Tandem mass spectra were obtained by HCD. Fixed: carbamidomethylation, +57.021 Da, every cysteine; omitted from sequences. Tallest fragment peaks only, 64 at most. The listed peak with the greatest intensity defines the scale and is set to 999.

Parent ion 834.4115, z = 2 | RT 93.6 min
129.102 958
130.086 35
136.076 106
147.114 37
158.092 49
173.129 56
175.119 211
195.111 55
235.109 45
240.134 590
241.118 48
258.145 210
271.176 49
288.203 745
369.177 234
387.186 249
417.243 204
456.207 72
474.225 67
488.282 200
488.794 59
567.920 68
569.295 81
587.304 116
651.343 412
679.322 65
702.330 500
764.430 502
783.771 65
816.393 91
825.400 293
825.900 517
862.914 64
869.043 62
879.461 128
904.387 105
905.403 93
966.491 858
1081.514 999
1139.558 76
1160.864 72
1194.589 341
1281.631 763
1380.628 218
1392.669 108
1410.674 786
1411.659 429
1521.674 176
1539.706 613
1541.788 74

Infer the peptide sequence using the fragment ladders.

For precursor m/z 834.4115 and charge 2+: neutral mass 1666.808 Da.

For the y series, read from the C-terminus and start from water plus a proton (19.018):
y1 175.119: +156.101 = R
y2 288.203: +113.084 = L/I
y3 417.243: +129.040 = E
y4 488.282: +71.039 = A
y5 651.343: +163.061 = Y
y6 764.430: +113.087 = L/I
y7 879.461: +115.031 = D
y8 966.491: +87.030 = S
y9 1081.514: +115.023 = D
y10 1194.589: +113.075 = L/I
y11 1281.631: +87.042 = S
y12 1410.674: +129.043 = E
y13 1539.706: +129.032 = E
How far from the last y ion to MH+? 128.11 = K

Starting from a proton (1.007), the b series reads from the N-terminus:
b2 258.145: +257.138 = a gap that fits E + K, or R + T (order open)
b3 387.186: +129.041 = E
b4 474.225: +87.039 = S
b5 587.304: +113.079 = L/I
b6 702.330: +115.026 = D
b8 904.387: +202.057 = a gap that fits D + S (order open)
b 1380.628: +476.241 = an unread stretch
Last b ion to whole peptide (MH+, less water): 269.18 = a gap that fits L/I + R (order open)

The peptide in the match is KEESLDSDLYAELR, at 1666.805 Da by calculation. Note that the steps do not separate L from I.

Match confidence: 0.99
Matched peaks: immonium Y at 136.076 | y1-17 at 158.092 | y1 at 175.119 | internal-YA at 235.109 | b2-18 at 240.134 | b2-17 at 241.118 | b2 at 258.145 | y2-17 at 271.176 | y2 at 288.203 | b3-18 at 369.177 | b3 at 387.186 | y3 at 417.243 | b4-18 at 456.207 | b4 at 474.225 | y4 at 488.282 | b5-18 at 569.295 | b5 at 587.304 | y5 at 651.343 | b6 at 702.330 | y6 at 764.430 | p-18^2 at 825.400 | p-17^2 at 825.900 | y7 at 879.461 | b8 at 904.387 | y8 at 966.491 | y9 at 1081.514 | y10 at 1194.589 | y11 at 1281.631 | b12 at 1380.628 | y12-18 at 1392.669 | y12 at 1410.674 | y13 at 1539.706